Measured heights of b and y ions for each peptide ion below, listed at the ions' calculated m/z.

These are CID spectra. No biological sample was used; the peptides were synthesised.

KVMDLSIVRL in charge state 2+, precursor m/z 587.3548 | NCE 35
<pre>
228.171(63) (b2)
288.203(76) (y2)
294.165(2) (b5(2+))
294.197(2) (y5(2+))
359.211(56) (b3)
387.271(108) (y3)
394.223(6) (b7(2+))
408.253(4) (y7(2+))
474.238(557) (b4)
500.355(110) (y4)
523.307(122) (y9(2+))
587.322(10) (b5)
587.388(10) (y5)
674.354(38) (b6)
700.472(597) (y6)
787.438(75) (b7)
815.499(332) (y7)
886.507(64) (b8)
946.539(999) (y8)
1042.608(7) (b9)
1045.607(530) (y9)
</pre>

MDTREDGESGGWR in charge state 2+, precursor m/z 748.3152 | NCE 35
<pre>
247.075(1) (b2)
348.122(1) (b3)
361.198(2) (y2)
374.650(1) (b6(2+))
374.672(1) (y7(2+))
403.161(1) (b7(2+))
418.220(2) (y3)
432.186(1) (y8(2+))
475.241(5) (y4)
496.707(1) (y9(2+))
504.223(3) (b4)
511.198(1) (b9(2+))
562.273(69) (y5)
568.220(1) (b11(2+))
574.758(3) (y10(2+))
625.281(999) (y11(2+))
633.266(6) (b5)
661.259(2) (b12(2+))
682.795(1) (y12(2+))
691.316(5) (y6)
805.315(1) (b7)
863.364(12) (y8)
934.357(22) (b8)
992.407(13) (y9)
1021.389(3) (b9)
1078.411(1) (b10)
1135.432(4) (b11)
1321.511(6) (b12)
</pre>

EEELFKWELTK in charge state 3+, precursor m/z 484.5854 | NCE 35
<pre>
147.113(3) (y1)
181.126(1) (y3(2+))
245.647(4) (y4(2+))
248.160(10) (y2)
259.092(2) (b2)
338.687(58) (y5(2+))
361.245(69) (y3)
388.695(2) (b6(2+))
402.734(999) (y6(2+))
476.269(361) (y7(2+))
490.287(52) (y4)
501.219(1) (b4)
532.811(244) (y8(2+))
546.256(1) (b8(2+))
597.332(82) (y9(2+))
648.288(1) (b5)
661.853(4) (y10(2+))
676.366(68) (y5)
776.383(1) (b6)
804.461(1) (y6)
1064.614(1) (y8)
</pre>

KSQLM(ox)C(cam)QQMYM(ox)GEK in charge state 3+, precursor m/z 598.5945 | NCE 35
<pre>
216.134(88) (b2)
229.142(5) (b4(2+))
240.610(65) (y4(2+))
276.155(72) (y2)
302.660(62) (b5(2+))
322.141(44) (y5(2+))
333.177(435) (y3)
344.193(155) (b3)
382.675(95) (b6(2+))
387.662(71) (y6(2+))
446.704(266) (b7(2+))
451.691(164) (y7(2+))
457.277(607) (b4)
480.212(260) (y4)
510.734(619) (b8(2+))
604.312(218) (b5)
643.276(999) (y5)
657.786(108) (b10(2+))
669.253(784) (y10(2+))
725.795(381) (y11(2+))
731.303(335) (b11(2+))
759.814(47) (b12(2+))
764.343(159) (b6)
774.316(634) (y6)
824.335(822) (b13(2+))
833.341(66) (y13(2+))
892.402(178) (b7)
902.375(366) (y7)
1020.460(67) (b8)
1030.433(36) (y8)
1151.501(8) (b9)
1190.464(20) (y9)
1337.499(4) (y10)
</pre>

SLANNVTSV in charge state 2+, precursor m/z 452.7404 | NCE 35
<pre>
201.123(143) (b2)
205.118(8) (y2)
272.160(8) (b3)
306.166(15) (y3)
405.234(3) (y4)
500.246(6) (b5)
519.277(2) (y5)
599.315(26) (b6)
633.320(1) (y6)
700.362(9) (b7)
704.357(207) (y7)
787.394(999) (b8)
817.441(2) (y8)
</pre>

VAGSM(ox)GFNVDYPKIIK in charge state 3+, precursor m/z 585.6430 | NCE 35
<pre>
171.113(18) (b2)
187.144(2) (y3(2+))
228.134(5) (b3)
251.192(1) (y4(2+))
260.197(3) (y2)
299.718(1) (y5(2+))
315.166(5) (b4)
373.281(2) (y3)
381.250(22) (y6(2+))
438.763(8) (y7(2+))
462.202(8) (b5)
488.297(6) (y8(2+))
501.376(8) (y4)
519.223(1) (b6)
545.319(11) (y9(2+))
598.429(14) (y5)
618.853(16) (y10(2+))
647.364(86) (y11(2+))
666.292(3) (b7)
720.881(65) (y12(2+))
748.366(16) (b14(2+))
761.492(50) (y6)
764.397(59) (y13(2+))
780.334(7) (b8)
792.908(999) (y14(2+))
804.908(8) (b15(2+))
828.427(219) (y15(2+))
876.519(20) (y7)
879.403(2) (b9)
975.587(3) (y8)
994.430(10) (b10)
1089.630(2) (y9)
1157.493(1) (b11)
1236.699(1) (y10)
1293.720(1) (y11)
1440.755(1) (y12)
</pre>

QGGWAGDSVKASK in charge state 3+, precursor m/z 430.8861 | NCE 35
<pre>
147.113(14) (y1)
153.095(1) (y3(2+))
186.087(7) (b2)
217.142(8) (y4(2+))
234.145(12) (y2)
243.109(5) (b3)
266.676(8) (y5(2+))
305.182(32) (y3)
310.192(159) (y6(2+))
367.706(79) (y7(2+))
396.217(999) (y8(2+))
431.735(22) (y9(2+))
433.277(18) (y4)
500.225(4) (b5)
524.775(33) (y10(2+))
529.257(5) (b11(2+))
532.345(36) (y5)
553.285(55) (y11(2+))
557.247(2) (b6)
572.773(55) (b12(2+))
581.796(57) (y12(2+))
619.377(40) (y6)
672.274(8) (b7)
734.404(30) (y7)
759.306(1) (b8)
791.426(12) (y8)
858.374(2) (b9)
862.463(2) (y9)
</pre>

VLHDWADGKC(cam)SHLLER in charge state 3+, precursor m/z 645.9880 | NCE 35
<pre>
209.126(10) (y3(2+))
213.160(29) (b2)
233.126(15) (b4(2+))
304.162(49) (y2)
326.166(39) (b5(2+))
334.198(29) (y5(2+))
350.219(106) (b3)
361.685(31) (b6(2+))
377.714(35) (y6(2+))
417.246(114) (y3)
419.198(30) (b7(2+))
457.729(99) (y7(2+))
465.246(162) (b4)
511.756(80) (b9(2+))
530.330(175) (y4)
550.287(999) (y9(2+))
591.772(164) (b10(2+))
607.801(170) (y10(2+))
643.320(4) (y11(2+))
651.325(38) (b5)
667.389(112) (y5)
703.817(111) (b12(2+))
722.362(100) (b6)
736.359(601) (y12(2+))
754.421(144) (y6)
760.359(122) (b13(2+))
793.873(985) (y13(2+))
837.389(302) (b7)
862.402(855) (y14(2+))
881.422(131) (b15(2+))
894.410(56) (b8)
914.451(200) (y7)
918.944(43) (y15(2+))
1022.505(102) (b9)
1042.546(11) (y8)
1099.568(28) (y9)
1214.595(4) (y10)
1269.568(8) (b11)
1471.711(20) (y12)
</pre>